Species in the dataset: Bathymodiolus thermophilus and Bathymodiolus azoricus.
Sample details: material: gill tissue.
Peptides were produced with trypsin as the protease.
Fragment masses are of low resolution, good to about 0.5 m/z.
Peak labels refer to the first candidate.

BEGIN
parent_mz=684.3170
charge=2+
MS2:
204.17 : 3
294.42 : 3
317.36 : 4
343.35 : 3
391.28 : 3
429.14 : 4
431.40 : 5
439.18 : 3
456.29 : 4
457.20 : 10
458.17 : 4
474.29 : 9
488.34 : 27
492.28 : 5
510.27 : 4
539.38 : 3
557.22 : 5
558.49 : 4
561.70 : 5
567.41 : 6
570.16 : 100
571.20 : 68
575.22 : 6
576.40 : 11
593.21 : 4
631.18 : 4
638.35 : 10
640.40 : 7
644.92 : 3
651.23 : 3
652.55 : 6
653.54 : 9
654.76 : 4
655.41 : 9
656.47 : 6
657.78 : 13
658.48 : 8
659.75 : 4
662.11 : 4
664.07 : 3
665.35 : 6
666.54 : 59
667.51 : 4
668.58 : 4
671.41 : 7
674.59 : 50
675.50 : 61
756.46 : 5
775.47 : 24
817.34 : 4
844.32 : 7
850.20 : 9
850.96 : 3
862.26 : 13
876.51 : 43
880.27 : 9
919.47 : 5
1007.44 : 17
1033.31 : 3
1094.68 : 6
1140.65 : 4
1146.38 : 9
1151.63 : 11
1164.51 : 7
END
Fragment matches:
| m/z | ion |
|---|---|
| 204.17 | y2 +GK |
| 317.36 | y3 +L |
| 431.40 | y4 +N |
| 488.34 | y5 +G |
| 775.47 | y7 +TW |
| 876.51 | y8 +T |
| 1007.44 | y9 +M |
| 1094.68 | y10 +S |
| 1151.63 | y11 +G |
| 576.40 | y11^2+ |
| 492.28 | b5 |
| 593.21 | b6 +T |
| 880.27 | b8 +TW |
| 1164.51 | b11 +GNL |
| 474.29 | b5-H2O |
| 575.22 | b6-H2O |
| 862.26 | b8-H2O |
| 919.47 | b9-H2O |
| 675.50 | precursor-H2O^2+ |
Possible identities: {"TDGSMTTWGNLGK": "99%"}
Modifications: none
Formula: C57H90N16O21S
Intensity explained: 35%
Bonds covered: 9 of 12
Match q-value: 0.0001
Precursor neutral mass: 1366.619 Da
Residues whose order the peaks leave open: T1-D2, T7-W8, G12-K13